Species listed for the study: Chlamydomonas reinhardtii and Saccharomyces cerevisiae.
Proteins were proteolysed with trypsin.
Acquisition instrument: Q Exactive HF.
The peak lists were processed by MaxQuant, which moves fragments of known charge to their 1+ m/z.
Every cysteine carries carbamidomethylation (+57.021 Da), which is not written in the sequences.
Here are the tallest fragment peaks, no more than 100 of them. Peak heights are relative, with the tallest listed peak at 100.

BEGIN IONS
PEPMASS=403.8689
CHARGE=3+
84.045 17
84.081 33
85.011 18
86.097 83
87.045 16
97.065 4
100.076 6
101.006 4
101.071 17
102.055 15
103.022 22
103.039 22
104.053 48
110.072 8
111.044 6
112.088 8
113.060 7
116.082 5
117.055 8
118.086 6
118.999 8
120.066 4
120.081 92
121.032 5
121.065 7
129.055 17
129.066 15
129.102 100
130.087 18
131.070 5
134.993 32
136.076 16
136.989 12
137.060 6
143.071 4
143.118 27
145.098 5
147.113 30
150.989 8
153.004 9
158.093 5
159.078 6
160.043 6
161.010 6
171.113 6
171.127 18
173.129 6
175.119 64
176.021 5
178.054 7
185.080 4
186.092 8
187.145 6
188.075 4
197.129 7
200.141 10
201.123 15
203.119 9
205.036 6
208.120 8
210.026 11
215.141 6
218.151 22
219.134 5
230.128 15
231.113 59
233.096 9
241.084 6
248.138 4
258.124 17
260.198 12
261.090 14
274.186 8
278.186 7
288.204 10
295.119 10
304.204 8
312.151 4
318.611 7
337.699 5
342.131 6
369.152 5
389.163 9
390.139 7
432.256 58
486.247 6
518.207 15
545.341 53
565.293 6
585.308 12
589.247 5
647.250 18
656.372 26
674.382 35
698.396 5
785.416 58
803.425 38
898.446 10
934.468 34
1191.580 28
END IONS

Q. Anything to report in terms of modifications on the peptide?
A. Negative.

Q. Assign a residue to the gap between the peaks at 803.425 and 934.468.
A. A gap of 131.043 fits methionine (M), residue mass 131.040.

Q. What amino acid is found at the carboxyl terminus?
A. Arginine, R.

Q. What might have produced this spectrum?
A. QFMEELKER (0.99)

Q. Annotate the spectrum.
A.
- 84.045: immonium E-H2O
- 84.081: immonium K-NH3
- 86.097: immonium L/I
- 101.071: a1
- 102.055: immonium E
- 104.053: immonium M
- 112.088: immonium R-NH3
- 120.081: immonium F
- 158.093: y1-NH3
- 175.119: y1
- 208.120: y3-NH3^2
- 233.096: int(ME-CO)
- 248.138: a2
- 258.124: b2-H2O
- 261.090: int(ME)
- 337.699: y5^2
- 389.163: b3-H2O
- 432.256: y3
- 518.207: b4-H2O
- 545.341: y4
- 647.250: b5-H2O
- 656.372: y5-H2O
- 674.382: y5
- 785.416: y6-H2O
- 803.425: y6
- 934.468: y7

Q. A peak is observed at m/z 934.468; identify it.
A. Peak at m/z 934.468, assigned y7: the last 7 residues (MEELKER), charge 1+.

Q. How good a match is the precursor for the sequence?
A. A theoretical m/z of 403.8693 puts the error at -0.9 ppm.

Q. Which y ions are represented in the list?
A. y1, y3, y4, y5, y6 and y7.